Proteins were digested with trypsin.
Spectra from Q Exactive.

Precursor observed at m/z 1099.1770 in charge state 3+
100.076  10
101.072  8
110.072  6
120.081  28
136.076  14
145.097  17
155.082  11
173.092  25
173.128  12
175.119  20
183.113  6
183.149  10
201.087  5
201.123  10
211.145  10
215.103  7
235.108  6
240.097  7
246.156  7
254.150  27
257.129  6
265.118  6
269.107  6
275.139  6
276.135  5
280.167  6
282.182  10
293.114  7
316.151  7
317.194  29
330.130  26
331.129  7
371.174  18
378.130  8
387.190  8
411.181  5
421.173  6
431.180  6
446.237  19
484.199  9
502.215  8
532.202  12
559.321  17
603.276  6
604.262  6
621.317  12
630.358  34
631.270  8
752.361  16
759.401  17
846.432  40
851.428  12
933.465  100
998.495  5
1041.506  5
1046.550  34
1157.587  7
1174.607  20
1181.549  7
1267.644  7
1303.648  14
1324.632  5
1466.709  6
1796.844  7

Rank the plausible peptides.
1. ATVDDFPLC(cam)IHMVSNEYEQLSSEALEAAR (high, 99%)

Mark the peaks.
175.119: y1, 246.156: y2, 317.194: y3, 446.237: y4, 559.321: y5, 280.167: y5 2+, 630.358: y6, 759.401: y7, 846.432: y8, 933.465: y9, 1046.550: y10, 1174.607: y11, 1303.648: y12, 1466.709: y13, 1796.844: y16, 173.092: b2, 387.190: b4, 502.215: b5, 1157.587: y11-NH3, 155.082: b2-H2O, 254.150: b3-H2O, 631.270: b6-H2O, 145.097: a2, 173.128: internal-TV-CO, 183.113: internal-TV-H2O, 183.149: internal-PL-CO, 201.087: internal-EA, 201.123: internal-TV, 211.145: internal-PL, 215.103: internal-VD, 265.118: internal-EY-CO, 269.107: internal-HM, 293.114: internal-EY, 316.151: internal-TVD, 330.130: internal-VDD, 371.174: internal-PLC(cam), 378.130: internal-DDF, 411.181: internal-C(cam)IH, 421.173: internal-YEQ, 431.180: internal-TVDD, 621.317: internal-PLC(cam)IH, 752.361: internal-PLC(cam)IHM, 101.072: Imm-Q, 110.072: Imm-H, 120.081: Imm-F, 136.076: Imm-Y

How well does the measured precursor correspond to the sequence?
theoretical_mz=1099.1797; error=-2.5 ppm.